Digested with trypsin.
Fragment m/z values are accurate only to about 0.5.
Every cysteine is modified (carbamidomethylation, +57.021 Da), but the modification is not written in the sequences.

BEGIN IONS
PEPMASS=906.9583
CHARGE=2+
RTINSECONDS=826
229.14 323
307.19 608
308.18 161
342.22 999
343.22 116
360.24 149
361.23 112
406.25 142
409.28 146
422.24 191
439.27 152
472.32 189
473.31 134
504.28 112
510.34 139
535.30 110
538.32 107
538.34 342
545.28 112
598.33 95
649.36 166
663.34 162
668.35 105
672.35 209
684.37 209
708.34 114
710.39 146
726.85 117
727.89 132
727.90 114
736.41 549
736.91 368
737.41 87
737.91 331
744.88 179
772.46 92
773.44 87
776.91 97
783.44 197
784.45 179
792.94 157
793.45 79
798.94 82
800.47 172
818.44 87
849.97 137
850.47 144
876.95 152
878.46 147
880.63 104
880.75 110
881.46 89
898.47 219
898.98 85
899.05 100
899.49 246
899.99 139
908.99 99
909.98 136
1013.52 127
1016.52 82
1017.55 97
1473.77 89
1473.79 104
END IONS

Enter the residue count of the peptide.
15 residues long.

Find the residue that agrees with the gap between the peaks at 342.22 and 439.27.
The difference is 97.05, which corresponds to proline (P), residue mass 97.05.

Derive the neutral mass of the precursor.
The expression (m/z − 1.00728) × 2 evaluates to 1811.902 Da.

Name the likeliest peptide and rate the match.
NNLPVYVNQVHEVCK, almost certain

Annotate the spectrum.
- b3, 342.22
- y2, 307.19
- y12^2, 736.41
- b5, 538.34
- b2, 229.14
- y7, 899.49
- y5, 672.35
- b6-NH3, 684.37
- b7-NH3, 783.44
- b4-NH3, 422.24
- b7, 800.47
- y13^2, 792.94
- b4, 439.27
- y3, 406.25
- a5, 510.34
- y14^2, 849.97
- y8, 1013.52
- y4, 535.30
- a7, 772.46

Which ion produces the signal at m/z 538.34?
Ion: b5. m/z: 538.34. Corresponds to the first 5 residues (NNLPV), charge 1+.

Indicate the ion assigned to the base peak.
The peak at m/z 342.22 is b3: the first 3 residues (NNL), charge 1+.

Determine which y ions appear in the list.
y2, y3, y4, y5, y7, y8, y12, y13 and y14.